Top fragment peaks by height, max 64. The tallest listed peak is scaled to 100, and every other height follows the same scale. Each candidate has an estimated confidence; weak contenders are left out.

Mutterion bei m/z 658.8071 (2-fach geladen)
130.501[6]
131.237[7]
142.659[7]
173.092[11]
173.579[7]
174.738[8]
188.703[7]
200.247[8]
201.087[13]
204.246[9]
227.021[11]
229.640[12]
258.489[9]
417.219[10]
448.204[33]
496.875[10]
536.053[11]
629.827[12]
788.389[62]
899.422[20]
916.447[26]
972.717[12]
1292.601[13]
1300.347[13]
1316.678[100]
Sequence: EAAEQEELQNR (90%)
PTMs: none
Matched intensity: 33%
Backbone bonds with an ion: 4 of 10
Neutral mass: 1315.600 Da
Peaks accounted for:
ion	m/z
y6	788.389
y7	916.447
y7-NH3	899.422
b2	201.087
a2	173.092
y3	417.219

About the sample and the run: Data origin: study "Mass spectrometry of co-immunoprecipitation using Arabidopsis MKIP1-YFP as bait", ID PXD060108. The sample was sourced from Arabidopsis thaliana. Digestion of the proteins employed trypsin. Acquired on Q Exactive. Fragment peaks have been charge-reduced to 1+ wherever their charge could be determined.